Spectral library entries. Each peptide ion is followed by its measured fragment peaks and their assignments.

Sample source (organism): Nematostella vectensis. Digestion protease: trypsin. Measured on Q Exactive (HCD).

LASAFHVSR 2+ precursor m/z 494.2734
70.0659; 34
72.0814; 3 V immonium
73.6625; 4
73.6678; 21
73.6715; 7
73.6748; 2
84.0450; 3
84.0812; 14
86.0970; 100 L/I immonium
97.9348; 4
101.0711; 2
102.0553; 2
110.0716; 24 H immonium
120.0810; 17 F immonium
128.0522; 2
129.1023; 25
130.0863; 14
131.0812; 2 internal AS-CO
136.0755; 9
141.1021; 2
147.1129; 15
157.1336; 44 a2
159.0764; 8 internal AS
166.0610; 8
173.1284; 17
175.1190; 12 y1
185.1283; 31 b2
197.1282; 4
201.1236; 7
215.1387; 8
247.8910; 2
249.6423; 12 y4^2
254.1500; 7 b3-H2O
257.1393; 10 internal FH-CO
260.1969; 6
262.1502; 8 y2
268.1077; 6
272.1592; 9 b3
285.1346; 32 internal FH
323.1762; 17 y5^2
325.1880; 2 b4-H2O
343.1988; 2 b4
358.6955; 9 y6^2
361.2186; 10 y3
374.2424; 2
393.2050; 3 y7-H2O^2
402.2119; 40 y7^2
420.2419; 20
428.7225; 3 y8-H2O^2
437.7293; 32 y8^2
479.5929; 2
484.7715; 3
485.2705; 16 p-H2O^2
486.2572; 2
498.2788; 19 y4
561.9261; 2
645.3469; 22 y5
702.4193; 13
716.3782; 12 y6
723.6577; 2
788.3407; 2
803.4111; 33 y7
874.4443; 10 y8
885.3233; 2
Probability: 0.99

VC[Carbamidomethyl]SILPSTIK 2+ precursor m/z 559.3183
79.8548; 2
82.7329; 2
84.0813; 11 K-NH3 immonium
86.0970; 25 L/I immonium
89.8830; 2
95.3874; 2
95.3927; 3
97.9312; 3
97.9364; 3
110.0717; 2
110.8461; 2
117.1025; 99
118.9588; 2
120.0810; 2
129.1023; 12 y1-H2O
130.0862; 9 y1-NH3
133.0427; 11 C(cam) immonium
136.0757; 3
143.1176; 17
147.1127; 18 y1
155.1169; 4
157.0607; 8
169.0971; 10
173.1286; 3 internal SI-CO
201.1225; 4 internal SI
220.0745; 8 internal C[Carbamidomethyl]S-CO
226.0527; 4
232.1114; 31 a2
240.0977; 2
243.0798; 39
248.0698; 12 internal C[Carbamidomethyl]S
256.1292; 19
260.1066; 53 b2
260.1967; 7 y2
268.1273; 3 internal PST-H2O
286.1388; 3 internal PST
329.1274; 12 b3-H2O
343.1422; 10 internal C[Carbamidomethyl]SI-H2O
347.1375; 11 b3
361.1536; 16 internal C[Carbamidomethyl]SI
361.2468; 7 y3
381.2137; 4
399.2255; 3 internal LPST
442.2122; 4 b4-H2O
448.2751; 3 y4
474.2371; 3 internal C[Carbamidomethyl]SIL
500.7762; 4 y9-H2O^2
509.7833; 11 y9^2
514.1862; 2
527.3190; 3 y5-H2O
545.3297; 100 y5
563.3181; 2
658.4104; 37 y6
771.4988; 19 y7
823.1331; 2
840.5223; 3 y8-H2O
858.3704; 3
858.5282; 88 y8
965.6561; 2
1018.5529; 8 y9
1154.5396; 2
Probability: 0.99

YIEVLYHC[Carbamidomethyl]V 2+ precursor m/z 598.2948
86.0969; 36 L/I immonium
110.0717; 14 H immonium
119.0492; 1
120.0811; 1
136.0757; 82 Y immonium
155.0914; 1
183.1127; 2
185.0918; 1
201.1230; 3 internal EV-CO
215.1399; 1 internal IE-CO
229.1179; 3 internal EV
243.1339; 3 internal IE
249.1597; 100 a2
249.1796; 1
273.1364; 3 internal YH-CO
277.1546; 24 b2
278.1172; 9 y2
284.1048; 1
284.1603; 1
286.1756; 1
298.0968; 9 internal HC[Carbamidomethyl]
301.1288; 12 internal YH
316.1072; 2
342.2025; 5 internal IEV
406.1964; 11 b3
414.2113; 5 internal LYH
415.1752; 31 y3
461.1602; 3 internal YHC[Carbamidomethyl]
477.2701; 1 a4
505.2667; 1 b4
513.2825; 2 internal VLYH
574.2470; 1 internal LYHC[Carbamidomethyl]
578.2387; 12 y4
614.3273; 4
624.3109; 1
642.3201; 7
673.3148; 1
691.3236; 12 y5
790.3906; 9 y6
802.3521; 5
832.8870; 1
895.5524; 1
901.4155; 6 y7-H2O
919.4355; 17 y7
1032.5200; 1 y8
Probability: 0.99